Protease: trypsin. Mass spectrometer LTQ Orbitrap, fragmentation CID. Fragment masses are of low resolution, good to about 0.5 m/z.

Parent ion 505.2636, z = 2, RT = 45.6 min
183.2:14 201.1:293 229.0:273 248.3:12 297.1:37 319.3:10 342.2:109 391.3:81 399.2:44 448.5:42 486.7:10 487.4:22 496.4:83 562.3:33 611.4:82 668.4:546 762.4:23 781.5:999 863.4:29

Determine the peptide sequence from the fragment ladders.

A precursor at m/z 505.2636 with charge 2+ means a neutral mass of 1008.513 Da.

y ladder (C-terminus first), start = water + proton (19.018):
y2 248.3: +229.3 = perhaps D + N, or K/Q + T (order unknown)
y3 319.3: +71.0 = A
y5 611.4: +292.1 = perhaps E + Y (order unknown)
y6 668.4: +57.0 = G
y7 781.5: +113.1 = L/I
The gap from the last y ion to the whole peptide (MH+) is 228.0, which corresponds to perhaps D + L/I, or E + V, or M + P, or N + N (order unknown)

b ladder, starting at 1.007 for a proton, read from the N-terminus:
b2 229.0: +228.0 = perhaps D + L/I, or E + V, or M + P, or N + N (order unknown)
b3 342.2: +113.2 = L/I
b4 399.2: +57.0 = G
b5 562.3: +163.1 = Y
b7 762.4: +200.1 = perhaps A + E, or C + P, or L/I + S, or T + V (order unknown)
b8 863.4: +101.0 = T
Remaining mass between the last b ion and MH+ - H2O: 128.1 = K/Q

From b 562.3, y 319.3 and the neutral mass: 128.9 = E

Combined: [228.0 Da]LGYEAT(K/Q). These steps give only the mass of each gap. L is written for L/I.

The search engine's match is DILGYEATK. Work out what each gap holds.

DI accounts for the 228.0 gap (calc. 228.111).
Its calculated mass is 1008.513 Da, and the precursor gives 1008.513.

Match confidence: 99%
Annotation:
201.1 a2
229.0 b2
248.3 y2
297.1 y5-H2O²⁺
319.3 y3
342.2 b3
391.3 y7²⁺
399.2 b4
496.4 precursor-H2O²⁺
562.3 b5
611.4 y5
668.4 y6
762.4 b7
781.5 y7
863.4 b8